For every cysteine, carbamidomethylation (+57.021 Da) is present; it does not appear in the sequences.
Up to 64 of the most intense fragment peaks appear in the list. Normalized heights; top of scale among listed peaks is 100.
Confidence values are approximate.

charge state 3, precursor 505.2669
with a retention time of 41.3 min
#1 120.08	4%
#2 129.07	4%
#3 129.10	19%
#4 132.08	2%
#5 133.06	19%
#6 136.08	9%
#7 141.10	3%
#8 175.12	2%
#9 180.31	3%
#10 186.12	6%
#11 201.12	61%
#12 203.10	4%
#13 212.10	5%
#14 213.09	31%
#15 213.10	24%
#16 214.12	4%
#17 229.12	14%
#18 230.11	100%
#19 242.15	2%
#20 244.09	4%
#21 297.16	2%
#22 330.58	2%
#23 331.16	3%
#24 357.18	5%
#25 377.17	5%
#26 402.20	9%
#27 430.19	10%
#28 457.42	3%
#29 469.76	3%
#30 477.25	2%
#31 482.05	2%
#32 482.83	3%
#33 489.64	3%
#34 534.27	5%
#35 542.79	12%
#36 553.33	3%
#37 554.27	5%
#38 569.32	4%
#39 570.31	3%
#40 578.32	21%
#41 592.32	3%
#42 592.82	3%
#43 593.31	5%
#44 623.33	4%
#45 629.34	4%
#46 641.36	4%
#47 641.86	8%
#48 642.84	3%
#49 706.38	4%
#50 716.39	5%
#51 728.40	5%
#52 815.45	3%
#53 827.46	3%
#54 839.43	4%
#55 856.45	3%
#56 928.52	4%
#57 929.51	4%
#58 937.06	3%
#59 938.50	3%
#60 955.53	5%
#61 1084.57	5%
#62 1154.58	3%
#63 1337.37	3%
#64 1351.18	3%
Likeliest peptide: DIQKKDIENVTPN
Probability: 0.98
Elemental formula: C64H108N18O24 | Monoisotopic mass: 1512.7784 Da | Precursor mass error: +0.3 ppm | Matched intensity: 57% | Bond coverage: 7 of 12 | Organism: Trichoplusia ni | Measured neutral mass: 1512.779 Da | Order not fixed by the main ion series: D1-I2, K4-D6, I7-N9
Labelled peaks: 133.06 [y1] | 186.12 [int. NV-28] | 201.12 [a2] | 212.10 [y2-18] | 213.09 [y2-17] | 214.12 [int. NV] | 229.12 [b2] | 230.11 [y2] | 242.15 [int. IQ] | 244.09 [int. EN] | 331.16 [y3] | 357.18 [b3] | 477.25 [b8-17^2] | 534.27 [b9-17^2] | 542.79 [b9^2] | 570.31 [y10-18^2] | 592.32 [b10^2] | 592.82 [b10^2 iso1] | 642.84 [b11^2] | 728.40 [b6] | 1084.57 [b9]

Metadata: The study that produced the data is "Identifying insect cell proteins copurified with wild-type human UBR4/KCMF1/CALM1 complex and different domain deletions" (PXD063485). Source organism: Trichoplusia ni. Sample conditions: strain: High Five cells; material: purified recombinant human UBR4/KCMF1/CALM1 complex with copurified insect proteins; extract: HisTrap affinity and size-exclusion purification. Enzyme used for proteolysis: Asp-N. The instrument was Orbitrap Exploris 480, and the fragmentation method was HCD.